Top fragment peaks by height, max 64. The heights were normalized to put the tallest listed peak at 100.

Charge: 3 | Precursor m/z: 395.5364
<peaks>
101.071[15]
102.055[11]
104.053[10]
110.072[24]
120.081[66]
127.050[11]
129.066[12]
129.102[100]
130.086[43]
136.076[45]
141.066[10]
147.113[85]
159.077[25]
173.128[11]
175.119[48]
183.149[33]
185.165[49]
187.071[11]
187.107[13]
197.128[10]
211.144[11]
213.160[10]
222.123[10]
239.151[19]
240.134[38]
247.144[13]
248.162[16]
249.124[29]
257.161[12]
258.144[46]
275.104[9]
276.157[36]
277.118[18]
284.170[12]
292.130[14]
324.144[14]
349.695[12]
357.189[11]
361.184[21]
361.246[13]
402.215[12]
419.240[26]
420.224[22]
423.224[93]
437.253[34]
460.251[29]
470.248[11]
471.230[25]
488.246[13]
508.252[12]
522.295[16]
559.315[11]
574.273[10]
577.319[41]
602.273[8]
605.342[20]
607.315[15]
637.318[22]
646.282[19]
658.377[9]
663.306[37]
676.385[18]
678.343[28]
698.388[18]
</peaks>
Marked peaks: 147.113 is y1, 276.157 is y2, 423.224 is y3, 522.295 is y4, 637.318 is y5, 257.161 is b2, 420.224 is b3, 663.306 is b5, 129.102 is y1-H2O, 130.086 is y1-NH3, 258.144 is y2-H2O, 239.151 is b2-H2O, 240.134 is b2-NH3, 120.081 is b2-H2O²⁺, 402.215 is b3-H2O, 646.282 is b5-NH3, 101.071 is imm(Q), 102.055 is imm(E), 136.076 is imm(Y)
Ranked matches:
  KQYQDVFEK	99%
PTMs: none
Cleavages seen: 7 of 8
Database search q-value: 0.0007
Source protein: Dihydrolipoyllysine-residue succinyltransferase component of 2-oxoglutarate dehydrogenase complex (VC_2086, Q9KQB4)
Stretches of unproven order: K1-Q2

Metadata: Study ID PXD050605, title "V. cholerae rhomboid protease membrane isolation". The sample was obtained from Vibrio cholerae O1 biovar El Tor str. N16961. Conditions of this sample: strain: N16961; material: membrane fraction; fraction: gel band 10. The peptides result from digestion with trypsin. Data were collected on Orbitrap Fusion Lumos.